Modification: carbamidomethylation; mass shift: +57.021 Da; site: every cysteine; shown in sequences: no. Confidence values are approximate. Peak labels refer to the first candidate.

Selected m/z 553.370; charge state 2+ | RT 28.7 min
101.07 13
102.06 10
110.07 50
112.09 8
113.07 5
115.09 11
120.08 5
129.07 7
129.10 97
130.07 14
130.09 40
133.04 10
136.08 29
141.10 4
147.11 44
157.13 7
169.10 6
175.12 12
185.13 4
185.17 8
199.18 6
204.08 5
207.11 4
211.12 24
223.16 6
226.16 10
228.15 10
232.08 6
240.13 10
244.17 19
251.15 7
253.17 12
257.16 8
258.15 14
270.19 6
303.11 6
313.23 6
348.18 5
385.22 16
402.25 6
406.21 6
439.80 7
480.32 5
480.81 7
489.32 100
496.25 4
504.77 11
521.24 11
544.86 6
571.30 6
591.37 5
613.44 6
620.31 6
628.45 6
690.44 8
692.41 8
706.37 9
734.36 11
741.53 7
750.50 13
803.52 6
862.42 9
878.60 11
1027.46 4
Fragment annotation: immonium H (110.07), immonium R-NH3 (112.09), y1-H2O (129.10), y1-NH3 (130.09), y1 (147.11), b2-NH3 (211.12), b2 (228.15), b3-NH3 (348.18), y7^2 (439.80), b8^2 (480.32), p-NH3^2 (544.86), b5 (591.37), y5 (628.45), b6 (690.44), y6 (741.53), b7 (803.52), y7 (878.60)
Possible sequences: {"ARHLLVLRK": 0.99}
Molecular formula: C50H92N18O10
Theoretical neutral mass: 1104.7244 Da
Share of listed intensity explained: 40%
Protein: Carnitine O-palmitoyltransferase 2, mitochondrial (Cpt2, P52825)
Protein's organism: Mus musculus

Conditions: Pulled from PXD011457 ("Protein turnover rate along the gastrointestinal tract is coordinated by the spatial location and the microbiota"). The analysed material came from Mus musculus. Conditions of this sample: fraction: SAX fraction pH 11. The protease here was trypsin. The experiment used HCD for fragmentation.